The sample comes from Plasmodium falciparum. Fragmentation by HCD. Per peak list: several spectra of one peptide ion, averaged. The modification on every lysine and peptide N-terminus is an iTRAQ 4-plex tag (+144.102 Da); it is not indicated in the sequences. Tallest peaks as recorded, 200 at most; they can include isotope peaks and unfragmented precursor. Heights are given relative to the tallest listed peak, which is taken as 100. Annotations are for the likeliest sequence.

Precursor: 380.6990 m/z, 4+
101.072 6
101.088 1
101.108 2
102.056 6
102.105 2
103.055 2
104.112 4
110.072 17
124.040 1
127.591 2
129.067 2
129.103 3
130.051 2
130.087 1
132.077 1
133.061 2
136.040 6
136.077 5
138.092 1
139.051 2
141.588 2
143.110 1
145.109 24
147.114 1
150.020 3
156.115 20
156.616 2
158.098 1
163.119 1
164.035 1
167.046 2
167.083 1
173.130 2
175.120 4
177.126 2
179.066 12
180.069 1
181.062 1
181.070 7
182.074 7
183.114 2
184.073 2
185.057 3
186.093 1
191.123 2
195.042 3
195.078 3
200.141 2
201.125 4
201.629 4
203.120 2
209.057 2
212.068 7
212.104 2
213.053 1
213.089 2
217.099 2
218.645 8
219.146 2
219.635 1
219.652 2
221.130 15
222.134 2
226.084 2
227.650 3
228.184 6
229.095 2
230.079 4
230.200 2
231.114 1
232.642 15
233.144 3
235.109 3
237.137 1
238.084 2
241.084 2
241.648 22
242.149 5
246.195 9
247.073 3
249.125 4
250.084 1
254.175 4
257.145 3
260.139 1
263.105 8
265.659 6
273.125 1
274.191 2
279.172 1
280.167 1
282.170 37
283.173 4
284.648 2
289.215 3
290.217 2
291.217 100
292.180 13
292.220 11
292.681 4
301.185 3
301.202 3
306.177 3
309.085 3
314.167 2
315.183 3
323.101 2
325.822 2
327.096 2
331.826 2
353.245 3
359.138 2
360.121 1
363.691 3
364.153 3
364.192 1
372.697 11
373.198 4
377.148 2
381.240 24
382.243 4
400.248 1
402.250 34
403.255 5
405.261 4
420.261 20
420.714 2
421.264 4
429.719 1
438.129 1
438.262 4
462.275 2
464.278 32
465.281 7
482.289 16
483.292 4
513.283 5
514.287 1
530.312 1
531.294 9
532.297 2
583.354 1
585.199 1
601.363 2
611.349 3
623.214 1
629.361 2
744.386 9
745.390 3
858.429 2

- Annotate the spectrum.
  291.217: y1 +K
420.261: y2 +E
282.170: b1 +H
141.588: b1++
191.123: b2++ +V
482.289: b3 +T
241.648: b3++
629.361: b4 +F
315.183: b4++
744.386: b5 +D
372.697: b5++
858.429: b6 +N
429.719: b6++
274.191: y1-NH3
402.250: y2-H2O
201.629: y2-H2O++
530.312: y3-H2O
531.294: y3-NH3
265.659: y3-H2O++
464.278: b3-H2O
232.642: b3-H2O++
611.349: b4-H2O
306.177: b4-H2O++
363.691: b5-H2O++
420.714: b6-H2O++
254.175: a1
353.245: a2
601.363: a4
173.130: VT-CO internal
183.114: VT-H2O internal
201.125: VT internal
221.130: TF-CO internal
229.095: NN internal
230.079: DN internal
231.114: TF-H2O internal
235.109: FD-CO internal
249.125: TF internal
263.105: FD internal
364.153: TFD internal
377.148: FDN internal
101.072: immonium Q
102.056: immonium E
110.072: immonium H
145.109: whole tag
222.134: TF-CO internal M+1
233.144: b3-H2O++ M+1
242.149: b3++ M+1
283.173: b1 M+1
292.220: y1 M+1
364.192: b5-H2O++ M+1
373.198: b5++ M+1
403.255: y2-H2O M+1
421.264: y2 M+1
465.281: b3-H2O M+1
483.292: b3 M+1
532.297: y3-NH3 M+1
745.390: b5 M+1

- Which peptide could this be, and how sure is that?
  HVTFDNNQEK
Confidence in the match: 99%

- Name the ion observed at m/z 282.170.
  Assignment for m/z 282.170: b1, i.e. the first residue (H), charge 1+.

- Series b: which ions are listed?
  b1, b2, b3, b4, b5 and b6.